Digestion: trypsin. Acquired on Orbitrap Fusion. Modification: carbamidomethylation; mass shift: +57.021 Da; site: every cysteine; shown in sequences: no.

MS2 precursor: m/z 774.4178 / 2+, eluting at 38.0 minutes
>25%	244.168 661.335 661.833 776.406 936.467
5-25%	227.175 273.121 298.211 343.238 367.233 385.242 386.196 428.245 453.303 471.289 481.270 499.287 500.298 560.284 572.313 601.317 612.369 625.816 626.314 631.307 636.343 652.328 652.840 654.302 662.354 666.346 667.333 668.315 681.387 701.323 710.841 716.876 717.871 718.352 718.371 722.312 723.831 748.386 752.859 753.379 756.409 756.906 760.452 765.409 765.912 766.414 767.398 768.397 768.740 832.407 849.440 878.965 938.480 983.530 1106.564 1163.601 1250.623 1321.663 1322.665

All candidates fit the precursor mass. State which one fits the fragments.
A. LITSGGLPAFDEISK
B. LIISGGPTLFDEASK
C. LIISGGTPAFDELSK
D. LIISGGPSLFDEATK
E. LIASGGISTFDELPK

The answer is LIASGGISTFDELPK, option E.

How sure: 99%
Peak assignments: 244.17 -> y(2), 601.32 -> y(5), 748.39 -> y(6), 849.44 -> y(7), 936.47 -> y(8), 1106.56 -> y(10), 1163.60 -> y(11), 1250.62 -> y(12), 625.82 -> y(12)++, 1321.66 -> y(13), 661.34 -> y(13)++, 717.87 -> y(14)++, 227.18 -> b(2), 298.21 -> b(3), 385.24 -> b(4), 499.29 -> b(6), 612.37 -> b(7), 832.41 -> y(7)-NH3, 652.33 -> y(13)-H2O++, 367.23 -> b(4)-H2O, 481.27 -> b(6)-H2O, 681.39 -> b(8)-H2O, 471.29 -> a(6), 765.41 -> prec-H2O++, 765.91 -> prec-NH3++, 273.12 -> internal ASGG, 626.31 -> y(12)++ 13C, 661.83 -> y(13)++ 13C, 718.37 -> y(14)++ 13C, 766.41 -> prec-NH3++ 13C, 1322.67 -> y(13) 13C